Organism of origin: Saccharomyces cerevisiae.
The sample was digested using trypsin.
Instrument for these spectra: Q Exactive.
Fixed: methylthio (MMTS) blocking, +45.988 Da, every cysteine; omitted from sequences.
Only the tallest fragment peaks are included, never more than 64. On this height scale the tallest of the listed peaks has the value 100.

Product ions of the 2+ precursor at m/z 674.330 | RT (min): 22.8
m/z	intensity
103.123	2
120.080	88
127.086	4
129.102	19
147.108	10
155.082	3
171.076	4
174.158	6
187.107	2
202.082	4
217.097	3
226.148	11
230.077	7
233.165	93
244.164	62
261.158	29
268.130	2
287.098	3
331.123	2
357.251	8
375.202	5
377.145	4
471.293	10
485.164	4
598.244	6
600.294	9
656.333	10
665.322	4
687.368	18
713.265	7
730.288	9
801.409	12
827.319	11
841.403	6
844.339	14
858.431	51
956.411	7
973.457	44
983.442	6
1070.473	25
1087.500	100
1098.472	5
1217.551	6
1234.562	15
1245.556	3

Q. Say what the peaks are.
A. y2 244.164; y3 357.251; y4 471.293; y6 687.368; y7 801.409; y8 858.431; y9 973.457; y10 1087.500; y11 1234.562; b2 261.158; b3 375.202; y1-H2O 129.102; y8-NH3 841.403; y10-NH3 1070.473; y11-NH3 1217.551; a2 233.165; p-H2O²⁺ 665.322; int NS 202.082; int ND 230.077; int NDG 287.098; int NSE 331.123; int FND 377.145; imm. F 120.080

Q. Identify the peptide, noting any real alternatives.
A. LFNDGNSENLPK [confident, 99%]

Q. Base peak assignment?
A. Assignment for m/z 1087.500: y10, i.e. the last 10 residues (NDGNSENLPK), charge 1+.